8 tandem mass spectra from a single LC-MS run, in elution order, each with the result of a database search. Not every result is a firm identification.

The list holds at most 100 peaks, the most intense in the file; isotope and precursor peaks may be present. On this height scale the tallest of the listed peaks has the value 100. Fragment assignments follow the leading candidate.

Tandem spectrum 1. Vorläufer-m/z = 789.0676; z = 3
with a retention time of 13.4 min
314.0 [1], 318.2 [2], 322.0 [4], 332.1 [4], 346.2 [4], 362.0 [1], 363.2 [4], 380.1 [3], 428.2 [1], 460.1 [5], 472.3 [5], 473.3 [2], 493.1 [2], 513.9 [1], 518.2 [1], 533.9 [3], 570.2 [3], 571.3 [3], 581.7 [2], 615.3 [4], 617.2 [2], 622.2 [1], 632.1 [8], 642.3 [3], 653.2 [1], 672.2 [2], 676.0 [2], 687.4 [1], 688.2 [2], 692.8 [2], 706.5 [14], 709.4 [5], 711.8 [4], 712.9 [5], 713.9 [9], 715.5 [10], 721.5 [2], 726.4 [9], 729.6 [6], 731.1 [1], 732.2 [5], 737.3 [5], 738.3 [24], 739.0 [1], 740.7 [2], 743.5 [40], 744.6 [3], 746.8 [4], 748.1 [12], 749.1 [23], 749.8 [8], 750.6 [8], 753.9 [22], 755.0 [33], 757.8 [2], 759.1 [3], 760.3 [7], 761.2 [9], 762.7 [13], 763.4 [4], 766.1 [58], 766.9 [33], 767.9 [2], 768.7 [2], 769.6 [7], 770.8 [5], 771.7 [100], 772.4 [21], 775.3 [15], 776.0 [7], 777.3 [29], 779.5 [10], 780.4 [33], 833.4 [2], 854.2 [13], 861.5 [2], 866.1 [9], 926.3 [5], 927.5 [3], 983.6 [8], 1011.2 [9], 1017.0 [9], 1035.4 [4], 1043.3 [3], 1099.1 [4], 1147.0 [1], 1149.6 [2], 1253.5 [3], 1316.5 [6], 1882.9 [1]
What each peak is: no assignments
Matches: no reliable match

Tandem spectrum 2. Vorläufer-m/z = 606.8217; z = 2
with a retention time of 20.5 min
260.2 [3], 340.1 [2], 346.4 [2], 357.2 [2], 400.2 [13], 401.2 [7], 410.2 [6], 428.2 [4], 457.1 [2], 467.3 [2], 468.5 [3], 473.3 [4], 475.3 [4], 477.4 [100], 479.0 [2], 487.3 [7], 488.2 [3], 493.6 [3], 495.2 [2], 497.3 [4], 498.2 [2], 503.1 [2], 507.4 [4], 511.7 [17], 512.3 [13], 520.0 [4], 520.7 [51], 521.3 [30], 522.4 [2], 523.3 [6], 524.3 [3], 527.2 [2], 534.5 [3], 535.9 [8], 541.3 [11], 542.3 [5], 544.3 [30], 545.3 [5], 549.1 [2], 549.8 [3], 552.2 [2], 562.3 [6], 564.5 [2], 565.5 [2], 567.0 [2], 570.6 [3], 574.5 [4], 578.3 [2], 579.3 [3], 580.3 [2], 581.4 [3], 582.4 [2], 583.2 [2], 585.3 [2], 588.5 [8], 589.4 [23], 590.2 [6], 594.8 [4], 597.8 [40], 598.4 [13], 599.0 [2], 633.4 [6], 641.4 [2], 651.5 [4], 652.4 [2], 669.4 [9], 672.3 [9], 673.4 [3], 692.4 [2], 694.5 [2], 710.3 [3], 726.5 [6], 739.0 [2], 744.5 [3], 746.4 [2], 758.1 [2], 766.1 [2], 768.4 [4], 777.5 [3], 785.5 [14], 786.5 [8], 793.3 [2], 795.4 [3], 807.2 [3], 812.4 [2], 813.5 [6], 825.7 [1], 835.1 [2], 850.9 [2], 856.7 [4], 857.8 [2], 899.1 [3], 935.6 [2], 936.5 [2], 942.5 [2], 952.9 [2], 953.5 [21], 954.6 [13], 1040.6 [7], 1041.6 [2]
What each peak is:
m/z 400.2: y3 +PQR
m/z 487.3: y4 +S
m/z 544.3: y5 +G
m/z 672.3: y6 +Q
m/z 785.5: y7 +L
m/z 953.5: y9 +PA
m/z 477.4: y9^2
m/z 1040.6: y10 +S
m/z 520.7: y10^2
m/z 260.2: b3 +TAS
m/z 357.2: b4 +P
m/z 428.2: b5 +A
m/z 541.3: b6 +L
m/z 669.4: b7 +Q
m/z 726.5: b8 +G
m/z 813.5: b9 +S
m/z 768.4: y7-17
m/z 936.5: y9-17
m/z 511.7: y10-18^2
m/z 410.2: b5-18
m/z 523.3: b6-18
m/z 651.5: b7-18
m/z 795.4: b9-18
m/z 597.8: prec-18^2
m/z 542.3: b6+i
m/z 545.3: y5+i
m/z 673.4: y6+i
m/z 786.5: y7+i
m/z 954.6: y9+i
m/z 1041.6: y10+i
Matches: {"TASPALQGSPQR": "99%"}
Modifications: none; Chemical formula: C50H85N17O18; Order taken from the database: T1-A2, P10-R12

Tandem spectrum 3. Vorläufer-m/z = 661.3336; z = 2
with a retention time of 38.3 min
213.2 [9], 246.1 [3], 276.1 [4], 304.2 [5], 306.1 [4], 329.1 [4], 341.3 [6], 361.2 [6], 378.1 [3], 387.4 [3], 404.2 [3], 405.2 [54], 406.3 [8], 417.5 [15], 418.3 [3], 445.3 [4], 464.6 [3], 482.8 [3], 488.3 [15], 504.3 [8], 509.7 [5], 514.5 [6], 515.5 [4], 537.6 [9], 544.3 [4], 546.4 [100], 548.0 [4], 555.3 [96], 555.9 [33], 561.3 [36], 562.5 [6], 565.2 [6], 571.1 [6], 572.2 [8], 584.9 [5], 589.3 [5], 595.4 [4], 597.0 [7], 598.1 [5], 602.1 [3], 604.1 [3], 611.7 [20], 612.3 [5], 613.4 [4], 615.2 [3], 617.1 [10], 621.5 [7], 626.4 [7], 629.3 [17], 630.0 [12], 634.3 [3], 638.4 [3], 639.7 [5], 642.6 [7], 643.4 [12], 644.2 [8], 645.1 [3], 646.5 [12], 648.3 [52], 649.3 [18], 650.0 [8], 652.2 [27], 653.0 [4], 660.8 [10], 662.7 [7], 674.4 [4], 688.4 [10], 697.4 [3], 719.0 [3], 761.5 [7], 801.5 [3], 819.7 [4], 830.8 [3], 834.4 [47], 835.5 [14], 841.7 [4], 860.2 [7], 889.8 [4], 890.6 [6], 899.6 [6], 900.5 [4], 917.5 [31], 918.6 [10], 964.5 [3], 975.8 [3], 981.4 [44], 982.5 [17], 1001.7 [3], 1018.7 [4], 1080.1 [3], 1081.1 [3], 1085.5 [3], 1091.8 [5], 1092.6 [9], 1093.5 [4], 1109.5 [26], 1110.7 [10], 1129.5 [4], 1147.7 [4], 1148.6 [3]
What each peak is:
m/z 304.2: y2 +ER
m/z 405.2: y3 +T
m/z 504.3: y4 +V
m/z 561.3: y5 +G
m/z 648.3: y6 +S
m/z 834.4: y7 +W
m/z 981.4: y8 +M[Oxidation]
m/z 1109.5: y9 +Q
m/z 555.3: y9^2
m/z 611.7: y10^2 +I
m/z 213.2: b2 +VI
m/z 341.3: b3 +Q
m/z 488.3: b4 +M[Oxidation]
m/z 674.4: b5 +W
m/z 761.5: b6 +S
m/z 917.5: b8 +GV
m/z 1147.7: b10 +TE
m/z 544.3: y5-17
m/z 546.4: y9-18^2
m/z 1129.5: b10-18
m/z 652.2: prec-18^2
m/z 406.3: y3+i
m/z 562.5: y5+i
m/z 649.3: y6+i
m/z 835.5: y7+i
m/z 918.6: b8+i
m/z 982.5: y8+i
m/z 1110.7: y9+i
m/z 1148.6: b10+i
Matches: {"VIQM[Oxidation]WSGVTER": "99%"}
Modifications: oxidation on M4; Chemical formula: C57H92N16O18S; Order taken from the database: none

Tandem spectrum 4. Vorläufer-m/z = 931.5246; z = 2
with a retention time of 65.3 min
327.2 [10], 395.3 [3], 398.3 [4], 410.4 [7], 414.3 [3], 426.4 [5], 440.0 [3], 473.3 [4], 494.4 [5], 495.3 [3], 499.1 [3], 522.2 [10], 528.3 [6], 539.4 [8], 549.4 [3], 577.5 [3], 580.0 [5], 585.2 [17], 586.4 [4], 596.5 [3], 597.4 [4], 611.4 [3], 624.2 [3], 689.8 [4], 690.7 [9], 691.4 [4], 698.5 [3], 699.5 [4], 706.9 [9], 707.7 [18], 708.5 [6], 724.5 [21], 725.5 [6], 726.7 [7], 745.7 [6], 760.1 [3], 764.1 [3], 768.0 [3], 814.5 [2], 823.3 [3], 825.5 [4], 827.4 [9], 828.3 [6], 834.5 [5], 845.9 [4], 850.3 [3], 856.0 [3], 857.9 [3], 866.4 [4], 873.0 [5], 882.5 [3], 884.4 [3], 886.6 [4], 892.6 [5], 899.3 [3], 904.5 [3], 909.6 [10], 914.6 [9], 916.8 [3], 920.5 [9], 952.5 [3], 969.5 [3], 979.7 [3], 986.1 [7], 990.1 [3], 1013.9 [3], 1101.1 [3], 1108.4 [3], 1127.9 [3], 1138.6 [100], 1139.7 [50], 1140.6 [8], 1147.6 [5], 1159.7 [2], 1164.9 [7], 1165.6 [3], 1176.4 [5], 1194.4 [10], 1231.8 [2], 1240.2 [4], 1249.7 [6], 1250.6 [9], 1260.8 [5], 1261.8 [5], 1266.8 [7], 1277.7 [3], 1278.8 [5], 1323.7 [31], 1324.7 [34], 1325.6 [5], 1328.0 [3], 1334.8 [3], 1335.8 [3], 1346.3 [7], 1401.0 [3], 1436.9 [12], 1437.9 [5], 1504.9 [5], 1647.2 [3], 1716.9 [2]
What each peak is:
m/z 528.3: y5
m/z 585.2: y6 +G
m/z 698.5: y7 +L
m/z 827.4: y8 +E
m/z 1138.6: y11 +PVD
m/z 1266.8: y12 +Q
m/z 1323.7: y13 +G
m/z 1436.9: y14 +L
m/z 327.2: b3 +VLN
m/z 426.4: b4 +V
m/z 539.4: b5 +L
m/z 596.5: b6 +G
m/z 724.5: b7 +Q
m/z 920.5: b9 +PV
m/z 1277.7: b12 +DEL
m/z 1334.8: b13 +G
m/z 414.3: y4-17
m/z 522.2: b5-17
m/z 707.7: b7-17
m/z 1147.6: b11-17
m/z 1260.8: b12-17
m/z 398.3: a4
m/z 586.4: y6+i
m/z 708.5: b7-17+i
m/z 725.5: b7+i
m/z 828.3: y8+i
m/z 1139.7: y11+i
m/z 1261.8: b12-17+i
m/z 1437.9: y14+i
Matches: {"VLNVLGQPVDELGPVNAK": "99%"}
Modifications: none; Chemical formula: C83H140N22O26; Order taken from the database: V1-N3, P8-V9, P14-K18

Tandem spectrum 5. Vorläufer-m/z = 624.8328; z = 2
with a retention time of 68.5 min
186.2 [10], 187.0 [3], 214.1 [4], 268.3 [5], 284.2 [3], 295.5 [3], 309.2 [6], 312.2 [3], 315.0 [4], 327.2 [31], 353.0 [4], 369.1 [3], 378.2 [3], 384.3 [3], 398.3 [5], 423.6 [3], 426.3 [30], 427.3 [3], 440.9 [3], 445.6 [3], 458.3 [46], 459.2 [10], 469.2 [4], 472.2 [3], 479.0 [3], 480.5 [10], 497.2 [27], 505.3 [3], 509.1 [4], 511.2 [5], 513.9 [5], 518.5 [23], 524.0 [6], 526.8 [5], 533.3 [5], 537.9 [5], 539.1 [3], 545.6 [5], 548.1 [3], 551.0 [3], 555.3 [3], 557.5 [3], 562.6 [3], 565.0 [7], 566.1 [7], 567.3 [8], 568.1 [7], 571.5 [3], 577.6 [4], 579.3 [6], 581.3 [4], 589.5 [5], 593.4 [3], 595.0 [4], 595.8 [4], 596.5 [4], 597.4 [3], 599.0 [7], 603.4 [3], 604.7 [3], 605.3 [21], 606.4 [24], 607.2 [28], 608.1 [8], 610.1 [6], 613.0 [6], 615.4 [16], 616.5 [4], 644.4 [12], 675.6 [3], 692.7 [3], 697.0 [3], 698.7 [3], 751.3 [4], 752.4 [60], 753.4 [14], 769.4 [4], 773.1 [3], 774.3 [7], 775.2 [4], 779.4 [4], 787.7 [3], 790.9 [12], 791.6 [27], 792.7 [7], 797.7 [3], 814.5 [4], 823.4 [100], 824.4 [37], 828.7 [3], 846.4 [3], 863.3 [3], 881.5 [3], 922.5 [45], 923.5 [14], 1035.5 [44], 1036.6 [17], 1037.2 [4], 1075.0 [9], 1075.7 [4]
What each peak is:
m/z 458.3: y3 +PWR
m/z 605.3: y4 +M[Oxidation]
m/z 752.4: y5 +F
m/z 823.4: y6 +A
m/z 922.5: y7 +V
m/z 1035.5: y8 +L
m/z 518.5: y8^2
m/z 214.1: b2 +NV
m/z 327.2: b3 +L
m/z 426.3: b4 +V
m/z 497.2: b5 +A
m/z 644.4: b6 +F
m/z 791.6: b7 +M[Oxidation]
m/z 309.2: b3-18
m/z 186.2: a2
m/z 398.3: a4
m/z 427.3: b4+i
m/z 459.2: y3+i
m/z 753.4: y5+i
m/z 792.7: b7+i
m/z 824.4: y6+i
m/z 923.5: y7+i
m/z 1036.6: y8+i
Matches: {"NVLVAFM[Oxidation]PWR": "99%"}
Modifications: oxidation on M7; Chemical formula: C59H89N15O13S; Order taken from the database: N1-V2, P8-R10

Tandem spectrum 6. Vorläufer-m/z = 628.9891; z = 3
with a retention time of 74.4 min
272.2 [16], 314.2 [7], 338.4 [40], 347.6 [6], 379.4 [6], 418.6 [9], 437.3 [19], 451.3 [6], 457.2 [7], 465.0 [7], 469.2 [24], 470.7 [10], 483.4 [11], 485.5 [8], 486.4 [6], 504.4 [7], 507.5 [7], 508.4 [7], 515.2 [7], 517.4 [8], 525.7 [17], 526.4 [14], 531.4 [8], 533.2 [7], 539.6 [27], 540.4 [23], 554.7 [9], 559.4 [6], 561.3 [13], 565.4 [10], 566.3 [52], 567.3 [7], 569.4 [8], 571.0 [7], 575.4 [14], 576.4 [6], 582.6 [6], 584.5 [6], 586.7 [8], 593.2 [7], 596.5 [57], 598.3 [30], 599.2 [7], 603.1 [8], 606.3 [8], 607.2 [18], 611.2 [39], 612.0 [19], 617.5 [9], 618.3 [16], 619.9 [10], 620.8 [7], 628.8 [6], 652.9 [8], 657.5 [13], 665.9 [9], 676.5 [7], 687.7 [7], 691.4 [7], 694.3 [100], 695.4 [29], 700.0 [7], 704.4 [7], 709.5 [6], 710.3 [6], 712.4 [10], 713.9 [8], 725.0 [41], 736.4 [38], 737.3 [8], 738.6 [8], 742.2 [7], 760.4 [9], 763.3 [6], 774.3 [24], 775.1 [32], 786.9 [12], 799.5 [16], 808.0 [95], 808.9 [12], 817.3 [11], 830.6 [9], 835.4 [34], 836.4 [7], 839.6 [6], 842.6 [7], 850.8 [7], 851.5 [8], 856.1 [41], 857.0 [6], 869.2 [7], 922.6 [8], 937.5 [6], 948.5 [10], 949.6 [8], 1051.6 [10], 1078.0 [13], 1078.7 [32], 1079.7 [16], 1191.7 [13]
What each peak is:
m/z 338.4: y2 +YR
m/z 437.3: y3 +V
m/z 566.3: y4 +E
m/z 694.3: y5 +Q
m/z 469.2: y7^2 +EI
m/z 525.7: y8^2 +N
m/z 575.4: y9^2 +V
m/z 786.9: y12^2 +M[Oxidation]YL
m/z 736.4: b6
m/z 835.4: b7 +V
m/z 1078.7: b9 +NE
m/z 1191.7: b10 +I
m/z 596.5: b10^2
m/z 725.0: b12^2 +QE
m/z 856.1: b14^2 +VY
m/z 606.3: b5-17
m/z 567.3: y4+i
m/z 695.4: y5+i
m/z 737.3: b6+i
m/z 836.4: b7+i
m/z 1079.7: b9+i
Matches: {"ALQM[Oxidation]YLVNEIQEVYR": "99%"}
Modifications: oxidation on M4; Chemical formula: C84H133N21O26S; Order taken from the database: A1-Q3, M4-L6

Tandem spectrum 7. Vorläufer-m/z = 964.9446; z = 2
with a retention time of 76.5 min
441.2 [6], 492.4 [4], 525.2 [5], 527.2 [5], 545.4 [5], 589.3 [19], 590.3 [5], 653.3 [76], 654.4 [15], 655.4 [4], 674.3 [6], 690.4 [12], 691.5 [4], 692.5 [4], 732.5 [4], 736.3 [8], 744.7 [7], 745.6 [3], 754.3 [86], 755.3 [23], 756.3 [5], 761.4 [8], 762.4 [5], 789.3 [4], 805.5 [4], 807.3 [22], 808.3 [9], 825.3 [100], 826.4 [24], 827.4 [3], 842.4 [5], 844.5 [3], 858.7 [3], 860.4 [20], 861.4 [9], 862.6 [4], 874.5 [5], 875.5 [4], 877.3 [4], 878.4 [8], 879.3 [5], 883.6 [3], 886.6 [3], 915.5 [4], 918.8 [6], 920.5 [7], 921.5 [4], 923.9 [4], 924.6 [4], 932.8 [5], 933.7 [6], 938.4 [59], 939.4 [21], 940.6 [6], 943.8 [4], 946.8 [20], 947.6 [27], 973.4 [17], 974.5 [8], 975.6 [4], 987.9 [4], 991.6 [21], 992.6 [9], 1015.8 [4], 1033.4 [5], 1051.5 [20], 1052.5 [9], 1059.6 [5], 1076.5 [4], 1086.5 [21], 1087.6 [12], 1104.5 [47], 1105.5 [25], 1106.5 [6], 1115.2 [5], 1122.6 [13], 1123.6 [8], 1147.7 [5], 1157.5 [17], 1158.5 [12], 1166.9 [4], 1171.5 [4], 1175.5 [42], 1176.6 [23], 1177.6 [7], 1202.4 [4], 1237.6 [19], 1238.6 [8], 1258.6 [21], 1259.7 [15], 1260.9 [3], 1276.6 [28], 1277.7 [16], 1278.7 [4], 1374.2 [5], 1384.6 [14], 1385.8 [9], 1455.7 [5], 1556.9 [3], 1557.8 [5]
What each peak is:
m/z 441.2: y3 +M[Oxidation]M[Oxidation]K
m/z 653.3: y5 +PD
m/z 754.3: y6 +T
m/z 825.3: y7 +A
m/z 938.4: y8 +I
m/z 1051.5: y9 +L
m/z 1122.6: y10 +A
m/z 1237.6: y11 +D
m/z 1384.6: y12 +F
m/z 1455.7: y13 +A
m/z 1556.9: y14 +T
m/z 545.4: b5
m/z 807.3: b7 +FD
m/z 878.4: b8 +A
m/z 991.6: b9 +L
m/z 1104.5: b10 +I
m/z 1175.5: b11 +A
m/z 1276.6: b12 +T
m/z 736.3: y6-18
m/z 1033.4: y9-18
m/z 527.2: b5-18
m/z 674.3: b6-18
m/z 789.3: b7-18
m/z 860.4: b8-18
m/z 973.4: b9-18
m/z 1086.5: b10-18
m/z 1157.5: b11-18
m/z 1258.6: b12-18
m/z 1076.5: a10
m/z 654.4: y5+i
m/z 755.3: y6+i
m/z 826.4: y7+i
m/z 861.4: b8-18+i
m/z 879.3: b8+i
m/z 939.4: y8+i
m/z 974.5: b9-18+i
m/z 992.6: b9+i
m/z 1052.5: y9+i
m/z 1087.6: b10-18+i
m/z 1123.6: y10+i
m/z 1158.5: b11-18+i
m/z 1176.6: b11+i
m/z 1238.6: y11+i
m/z 1259.7: b12-18+i
m/z 1277.7: b12+i
Matches: {"EGWTAFDALIATPDM[Oxidation]M[Oxidation]K": "99%"}
Modifications: oxidation on M15 and oxidation on M16; Chemical formula: C85H129N19O28S2; Order taken from the database: E1-W3, P13-D14, M15-K17

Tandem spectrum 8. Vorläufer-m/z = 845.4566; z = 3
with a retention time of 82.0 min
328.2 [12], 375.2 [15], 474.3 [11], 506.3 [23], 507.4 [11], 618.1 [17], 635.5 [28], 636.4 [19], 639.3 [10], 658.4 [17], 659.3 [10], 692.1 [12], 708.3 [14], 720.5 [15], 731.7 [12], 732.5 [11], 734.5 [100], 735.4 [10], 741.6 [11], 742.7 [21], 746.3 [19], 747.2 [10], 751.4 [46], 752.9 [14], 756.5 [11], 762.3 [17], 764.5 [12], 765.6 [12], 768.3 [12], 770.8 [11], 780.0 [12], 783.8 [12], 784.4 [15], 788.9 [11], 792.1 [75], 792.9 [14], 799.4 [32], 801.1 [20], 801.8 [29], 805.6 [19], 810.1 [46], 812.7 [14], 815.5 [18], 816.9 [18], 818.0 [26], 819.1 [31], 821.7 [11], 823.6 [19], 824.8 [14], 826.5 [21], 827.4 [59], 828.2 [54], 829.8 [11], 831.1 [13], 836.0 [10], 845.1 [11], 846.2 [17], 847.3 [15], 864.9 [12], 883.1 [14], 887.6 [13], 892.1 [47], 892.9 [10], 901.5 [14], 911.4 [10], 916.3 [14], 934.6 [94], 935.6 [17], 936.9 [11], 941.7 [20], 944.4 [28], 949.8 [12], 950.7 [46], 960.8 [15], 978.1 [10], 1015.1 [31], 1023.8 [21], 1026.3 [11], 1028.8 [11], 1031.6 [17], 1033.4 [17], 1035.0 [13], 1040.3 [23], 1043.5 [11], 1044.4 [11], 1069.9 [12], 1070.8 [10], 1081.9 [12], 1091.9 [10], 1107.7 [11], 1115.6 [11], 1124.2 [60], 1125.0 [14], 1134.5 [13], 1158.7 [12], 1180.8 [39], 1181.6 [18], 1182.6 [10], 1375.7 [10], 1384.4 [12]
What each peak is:
m/z 506.3: y4
m/z 635.5: y5 +E
m/z 734.5: y6 +V
m/z 934.6: y8 +SI
m/z 1134.5: y10 +TV
m/z 474.3: b5
m/z 732.5: b9
m/z 944.4: b11 +IV
m/z 1043.5: b12 +V
m/z 751.4: b16^2
m/z 801.1: b17^2 +V
m/z 950.7: b20^2 +SIV
m/z 1015.1: b21^2 +E
m/z 1124.2: b23^2 +FA
m/z 1180.8: b24^2 +L
m/z 827.4: b10-18
m/z 792.1: b17-18^2
m/z 892.1: b19-18^2
m/z 735.4: y6+i
m/z 935.6: y8+i
Matches: {"AGTMLGSGGIVVLDETVSIVEFALR": "90%"}
Modifications: none; Chemical formula: C112H188N28O36S; Order taken from the database: A1-L5, G6-G9, I10-V11, L13-E15, S18-I19, F22-A23

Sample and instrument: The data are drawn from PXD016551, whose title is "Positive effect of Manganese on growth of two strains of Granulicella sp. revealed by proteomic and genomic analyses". Species: Granulicella sp. Sample details: strain: WH15; genome: CP042596; material: cells (cytosolic protein extract); time: day 4 of growth; medium: PSYL5 medium. Digest: trypsin. The spectra come from LTQ Orbitrap Velos, and fragmentation was by CID. Fragment tolerance: 0.5 m/z.